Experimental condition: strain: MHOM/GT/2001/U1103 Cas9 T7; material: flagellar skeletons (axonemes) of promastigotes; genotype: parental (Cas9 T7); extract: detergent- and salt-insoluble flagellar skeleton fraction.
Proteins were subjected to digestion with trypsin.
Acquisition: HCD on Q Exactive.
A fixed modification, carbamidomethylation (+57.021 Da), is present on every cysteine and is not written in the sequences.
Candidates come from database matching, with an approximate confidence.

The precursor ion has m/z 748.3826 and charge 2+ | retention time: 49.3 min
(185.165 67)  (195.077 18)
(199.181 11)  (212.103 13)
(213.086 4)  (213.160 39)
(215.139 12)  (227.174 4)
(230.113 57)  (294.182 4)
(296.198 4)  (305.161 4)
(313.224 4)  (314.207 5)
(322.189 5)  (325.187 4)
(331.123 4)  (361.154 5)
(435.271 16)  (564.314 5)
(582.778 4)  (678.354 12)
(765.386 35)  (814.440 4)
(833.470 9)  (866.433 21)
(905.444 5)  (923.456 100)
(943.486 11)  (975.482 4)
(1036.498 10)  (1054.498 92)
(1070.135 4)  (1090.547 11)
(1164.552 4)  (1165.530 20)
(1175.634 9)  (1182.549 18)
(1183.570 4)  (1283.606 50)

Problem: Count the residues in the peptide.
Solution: Residues: 13.

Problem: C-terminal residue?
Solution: It is arginine (R).

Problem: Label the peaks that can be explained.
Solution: 923.456 is y8 | 1054.498 is y9 | 185.165 is a2 | 230.113 is internal-TQ | 1283.606 is y11 | 213.160 is b2 | 765.386 is y6 | 866.433 is y7 | 1165.530 is y10-NH3 | 1182.549 is y10 | 435.271 is y3 | 212.103 is internal-TQ-H2O | 215.139 is internal-IT | 678.354 is y5 | 1036.498 is y9-H2O | 322.189 is y2 | 905.444 is y8-H2O | 564.314 is y4 | 361.154 is internal-TQM | 314.207 is b3 | 1164.552 is y10-H2O | 305.161 is y2-NH3 | 296.198 is b3-H2O | 582.778 is y10-H2O(2+) | 331.123 is internal-SNE

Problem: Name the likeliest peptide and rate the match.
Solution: VITQMGTSNELFR - 0.99

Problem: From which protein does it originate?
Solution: Uncharacterized protein (LMXM_32_0110, E9B3I8), residues 221 to 233.

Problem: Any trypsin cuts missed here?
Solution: No missed cleavages.

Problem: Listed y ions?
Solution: y2, y3, y4, y5, y6, y7, y8, y9, y10 and y11.